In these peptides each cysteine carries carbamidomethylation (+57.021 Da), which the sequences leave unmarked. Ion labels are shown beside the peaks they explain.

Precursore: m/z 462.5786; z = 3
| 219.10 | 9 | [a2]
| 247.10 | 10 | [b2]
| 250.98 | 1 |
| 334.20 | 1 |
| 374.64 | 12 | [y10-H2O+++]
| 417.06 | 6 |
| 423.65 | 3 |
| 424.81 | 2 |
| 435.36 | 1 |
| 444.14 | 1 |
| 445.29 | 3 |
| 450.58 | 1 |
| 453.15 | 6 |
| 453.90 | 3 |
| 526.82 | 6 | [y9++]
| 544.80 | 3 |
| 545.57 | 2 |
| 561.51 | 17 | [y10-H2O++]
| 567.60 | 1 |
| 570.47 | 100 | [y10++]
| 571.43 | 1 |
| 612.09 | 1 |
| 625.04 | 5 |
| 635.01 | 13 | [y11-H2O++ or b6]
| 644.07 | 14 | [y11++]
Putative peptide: VFSFGPTFRAEK
Confidence in the match: very high, 99%
Competing matches: none
PTMs: none
Share of listed intensity explained: 82%
Bond coverage: 3 of 11
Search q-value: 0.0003
From protein: Asparagine--tRNA ligase (asnS, P39772)
Protein positions: 198-209
Residues the ladder does not order: F4-K12

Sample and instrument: The biological source of the sample is Bacillus subtilis subsp. subtilis str. 168. Sample details: strain: 168 trp+; material: cells (intracellular proteins); extract: Lys-C digest; method: LTQ Orbitrap Elite, CID. Precursor fragmentation: CID. The fragment scans are low resolution (about ±0.5 m/z).